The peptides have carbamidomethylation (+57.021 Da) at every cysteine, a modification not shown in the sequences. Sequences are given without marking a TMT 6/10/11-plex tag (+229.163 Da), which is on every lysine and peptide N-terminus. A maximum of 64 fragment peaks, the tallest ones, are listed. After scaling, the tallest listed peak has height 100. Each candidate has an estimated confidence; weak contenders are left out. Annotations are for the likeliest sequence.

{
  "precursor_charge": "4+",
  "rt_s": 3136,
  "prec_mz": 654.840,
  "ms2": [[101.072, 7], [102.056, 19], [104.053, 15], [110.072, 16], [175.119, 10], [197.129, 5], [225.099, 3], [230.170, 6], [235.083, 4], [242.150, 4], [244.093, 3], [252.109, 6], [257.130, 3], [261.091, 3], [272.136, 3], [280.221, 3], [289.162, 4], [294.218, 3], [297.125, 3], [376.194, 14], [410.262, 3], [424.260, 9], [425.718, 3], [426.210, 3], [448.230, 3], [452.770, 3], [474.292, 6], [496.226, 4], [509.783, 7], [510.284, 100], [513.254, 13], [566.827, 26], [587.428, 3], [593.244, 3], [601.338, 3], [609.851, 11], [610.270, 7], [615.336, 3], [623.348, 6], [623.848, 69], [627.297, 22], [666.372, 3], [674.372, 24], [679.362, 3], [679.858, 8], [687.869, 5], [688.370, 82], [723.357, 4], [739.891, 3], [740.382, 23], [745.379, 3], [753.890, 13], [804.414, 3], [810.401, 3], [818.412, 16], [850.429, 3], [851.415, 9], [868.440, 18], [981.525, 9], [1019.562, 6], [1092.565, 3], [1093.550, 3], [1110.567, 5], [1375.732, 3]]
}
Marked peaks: y1 +R = 175.119, y2 +N = 289.162, y3 +S = 376.194, y4 +H = 513.254, y4++ = 257.130, y5 +N = 627.297, y6 +L = 740.382, y7 +Q = 868.440, y8 +I = 981.525, y9 +E = 1110.567, b1 +K = 587.428, b1++ = 294.218, b3++ +ME = 424.260, b4++ +G = 452.770, b5 +D = 1019.562, b5++ = 510.284, b6++ +L = 566.827, b7++ +N = 623.848, b8 +E = 1375.732, b8++ = 688.370, b9++ +M = 753.890, b10++ +E = 818.412, y2-NH3 = 272.136, y4-NH3 = 496.226, y5-NH3 = 610.270, y6-NH3 = 723.357, y7-H2O = 850.429, y7-NH3 = 851.415, y7-H2O++ = 425.718, y7-NH3++ = 426.210, y9-H2O = 1092.565, y9-NH3 = 1093.550, b7-NH3++ = 615.336, b8-H2O++ = 679.362, b8-NH3++ = 679.858, b9-NH3++ = 745.379, internal HS = 225.099, internal IQ = 242.150, internal NE = 244.093, internal NH = 252.109, internal ME = 261.091, Q immonium = 101.072, E immonium = 102.056, M immonium = 104.053, H immonium = 110.072, intact tag = 230.170
What it could be:
- KMEGDLNEMEIQLNHSNR - firm
Modified residues: only the fixed ones
Formula: C103[13C]8H184N30[15N]2O36S2
Theoretical neutral mass: 2615.3202 Da
Explained intensity: 86%
Bonds covered: 16 of 17
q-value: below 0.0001
Neutral mass: 2615.331 Da
Residues the ladder does not order: M2-E3

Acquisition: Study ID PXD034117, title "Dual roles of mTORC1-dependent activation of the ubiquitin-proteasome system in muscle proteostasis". Sample species: Mus musculus. Digest: trypsin. Mass spectrometer: Q Exactive HF.